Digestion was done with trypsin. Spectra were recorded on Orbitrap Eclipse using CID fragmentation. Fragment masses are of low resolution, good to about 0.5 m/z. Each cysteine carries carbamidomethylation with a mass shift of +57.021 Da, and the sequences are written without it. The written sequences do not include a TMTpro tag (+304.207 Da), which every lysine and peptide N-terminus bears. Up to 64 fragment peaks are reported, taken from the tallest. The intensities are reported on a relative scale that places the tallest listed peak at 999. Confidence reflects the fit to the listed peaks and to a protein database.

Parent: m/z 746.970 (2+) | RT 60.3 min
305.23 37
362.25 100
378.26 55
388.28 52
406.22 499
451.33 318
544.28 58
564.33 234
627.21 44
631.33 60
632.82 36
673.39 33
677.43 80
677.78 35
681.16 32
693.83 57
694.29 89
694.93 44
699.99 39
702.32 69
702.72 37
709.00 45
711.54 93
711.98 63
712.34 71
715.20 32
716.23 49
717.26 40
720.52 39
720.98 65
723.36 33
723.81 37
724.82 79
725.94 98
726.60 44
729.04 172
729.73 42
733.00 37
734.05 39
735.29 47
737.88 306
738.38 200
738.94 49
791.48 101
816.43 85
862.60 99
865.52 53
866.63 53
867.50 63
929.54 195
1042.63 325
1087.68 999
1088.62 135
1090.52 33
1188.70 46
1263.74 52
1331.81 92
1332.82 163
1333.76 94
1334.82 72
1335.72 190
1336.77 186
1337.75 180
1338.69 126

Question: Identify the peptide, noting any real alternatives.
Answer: TPQANIIK (99%)

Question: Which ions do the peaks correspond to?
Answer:
* 378.26 = a1
* 406.22 = b1
* 451.33 = y1
* 564.33 = y2
* 631.33 = b3
* 677.43 = y3
* 702.32 = b4
* 737.88 = parent-H2O²⁺
* 791.48 = y4
* 816.43 = b5
* 862.60 = y5
* 929.54 = b6
* 1042.63 = b7
* 1087.68 = y7
* 1088.62 = y7 M+1

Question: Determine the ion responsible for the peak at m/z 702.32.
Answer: At m/z 702.32 the ion is b4, which denotes the first 4 residues (TPQA), charge 1+.